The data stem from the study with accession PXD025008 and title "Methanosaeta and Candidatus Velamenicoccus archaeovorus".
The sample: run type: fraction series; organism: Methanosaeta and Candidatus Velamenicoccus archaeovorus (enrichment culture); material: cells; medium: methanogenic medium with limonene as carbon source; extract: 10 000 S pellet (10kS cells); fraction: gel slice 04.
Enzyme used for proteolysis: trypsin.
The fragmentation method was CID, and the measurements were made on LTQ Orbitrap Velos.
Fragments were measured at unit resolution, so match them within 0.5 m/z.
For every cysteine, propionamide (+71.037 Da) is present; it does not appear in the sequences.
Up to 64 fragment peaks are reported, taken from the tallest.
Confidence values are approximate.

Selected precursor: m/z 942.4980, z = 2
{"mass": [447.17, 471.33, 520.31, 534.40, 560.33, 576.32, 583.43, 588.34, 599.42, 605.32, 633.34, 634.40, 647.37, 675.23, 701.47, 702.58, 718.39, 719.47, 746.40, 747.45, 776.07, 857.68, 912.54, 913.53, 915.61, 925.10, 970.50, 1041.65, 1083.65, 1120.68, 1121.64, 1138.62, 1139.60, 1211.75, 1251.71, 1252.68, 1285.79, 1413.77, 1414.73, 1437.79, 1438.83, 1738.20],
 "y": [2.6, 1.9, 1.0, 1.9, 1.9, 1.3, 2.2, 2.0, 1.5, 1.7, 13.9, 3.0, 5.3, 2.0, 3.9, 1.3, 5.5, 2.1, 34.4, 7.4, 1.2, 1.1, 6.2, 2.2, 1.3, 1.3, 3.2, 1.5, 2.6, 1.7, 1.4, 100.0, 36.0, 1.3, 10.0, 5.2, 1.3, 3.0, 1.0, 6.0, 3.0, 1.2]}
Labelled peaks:
- y4, 471.33
- y5 +Q, 599.42
- y8 +PTD, 912.54
- y10 +PE, 1138.62
- y11 +I, 1251.71
- y12 +W, 1437.79
- b4, 447.17
- b5 +W, 633.34
- b6 +I, 746.40
- b12, 1413.77
- a6, 718.39
- b5+i, 634.40
- b6+i, 747.45
- y8+i, 913.53
- y10+i, 1139.60
- y11+i, 1252.68
- b12+i, 1414.73
- y12+i, 1438.83
Proposed sequence: VAYIWIPEPTDQPVQK
Confidence: 99%
Modifications: none
Formula: C89H134N20O25
Backbone bonds with an ion: 6 of 15
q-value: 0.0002